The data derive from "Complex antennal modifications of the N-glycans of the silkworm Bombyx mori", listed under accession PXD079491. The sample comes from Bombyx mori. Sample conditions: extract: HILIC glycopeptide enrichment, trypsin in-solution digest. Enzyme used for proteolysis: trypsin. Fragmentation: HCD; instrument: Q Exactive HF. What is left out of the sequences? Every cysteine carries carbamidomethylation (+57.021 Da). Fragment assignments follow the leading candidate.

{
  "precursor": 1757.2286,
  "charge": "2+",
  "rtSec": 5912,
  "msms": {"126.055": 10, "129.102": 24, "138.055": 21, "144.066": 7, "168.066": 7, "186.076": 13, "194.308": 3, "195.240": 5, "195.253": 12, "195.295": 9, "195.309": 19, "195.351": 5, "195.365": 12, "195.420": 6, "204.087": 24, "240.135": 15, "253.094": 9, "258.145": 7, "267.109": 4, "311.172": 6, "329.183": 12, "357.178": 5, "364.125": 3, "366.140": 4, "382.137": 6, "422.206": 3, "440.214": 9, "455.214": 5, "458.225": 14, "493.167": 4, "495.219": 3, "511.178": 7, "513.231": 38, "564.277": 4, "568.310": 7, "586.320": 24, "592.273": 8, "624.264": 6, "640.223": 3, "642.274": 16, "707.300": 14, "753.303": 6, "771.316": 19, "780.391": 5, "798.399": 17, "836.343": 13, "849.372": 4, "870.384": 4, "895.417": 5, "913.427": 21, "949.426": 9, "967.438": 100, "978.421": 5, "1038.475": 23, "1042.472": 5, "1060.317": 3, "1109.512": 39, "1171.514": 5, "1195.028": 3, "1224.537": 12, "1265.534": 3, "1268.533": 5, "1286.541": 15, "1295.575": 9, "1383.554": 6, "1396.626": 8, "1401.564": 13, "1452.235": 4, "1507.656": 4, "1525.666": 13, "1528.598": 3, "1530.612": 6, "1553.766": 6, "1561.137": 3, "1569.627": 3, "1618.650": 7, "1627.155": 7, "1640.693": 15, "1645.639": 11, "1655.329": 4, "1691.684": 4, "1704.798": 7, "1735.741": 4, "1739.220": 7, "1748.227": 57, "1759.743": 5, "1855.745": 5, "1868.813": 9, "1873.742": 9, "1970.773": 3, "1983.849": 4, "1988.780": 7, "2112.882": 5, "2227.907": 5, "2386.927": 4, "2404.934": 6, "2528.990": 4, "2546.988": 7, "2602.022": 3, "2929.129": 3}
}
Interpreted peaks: none
Matches: unassigned